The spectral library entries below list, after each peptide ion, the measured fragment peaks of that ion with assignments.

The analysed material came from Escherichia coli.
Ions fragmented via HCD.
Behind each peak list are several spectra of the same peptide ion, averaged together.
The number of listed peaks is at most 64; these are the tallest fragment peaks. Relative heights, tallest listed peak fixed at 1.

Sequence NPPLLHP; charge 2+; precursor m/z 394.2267
mass 70.07; int 1.00; label P immonium | mass 72.08; int 0.07 | mass 86.10; int 0.12; label L/I immonium | mass 110.07; int 0.28; label H immonium | mass 115.09; int 0.03 |
mass 116.07; int 0.30; label y1 | mass 120.08; int 0.02 | mass 125.07; int 0.04 | mass 132.10; int 0.03 | mass 139.09; int 0.01 |
mass 156.08; int 0.02 | mass 167.08; int 0.18 | mass 169.13; int 0.09 | mass 183.15; int 0.03; label int PL-CO | mass 184.11; int 0.17; label a2 |
mass 190.10; int 0.01 | mass 195.08; int 0.03; label b2-NH3 | mass 197.13; int 0.03 | mass 211.15; int 0.06; label int PL | mass 212.10; int 0.41; label b2 |
mass 223.16; int 0.03; label int LH-CO | mass 226.12; int 0.02 | mass 235.12; int 0.10; label y2-H2O | mass 251.15; int 0.07; label int LH | mass 253.13; int 0.16; label y2 |
mass 279.15; int 0.01 | mass 288.68; int 0.05; label y5^2 | mass 293.67; int 0.02 | mass 307.67; int 0.05 | mass 308.17; int 0.01 |
mass 309.16; int 0.02; label b3 | mass 324.23; int 0.05; label int PLL | mass 325.19; int 0.03 | mass 328.68; int 0.09 | mass 336.70; int 0.02; label b6^2 |
mass 337.19; int 0.01 | mass 345.70; int 0.02 | mass 348.21; int 0.01; label y3-H2O | mass 364.24; int 0.02; label int LLH | mass 366.22; int 0.05; label y3 |
mass 392.23; int 0.08 | mass 405.22; int 0.01; label b4-NH3 | mass 422.24; int 0.06; label b4 | mass 433.30; int 0.07 | mass 438.27; int 0.02 |
mass 443.28; int 0.01 | mass 461.29; int 0.17; label y4-H2O | mass 479.30; int 0.05; label y4 | mass 518.30; int 0.01; label b5-NH3 | mass 535.33; int 0.03; label b5 |
mass 575.33; int 0.02 | mass 576.35; int 0.14; label y5 | mass 690.40; int 0.02
Certainty: 0.98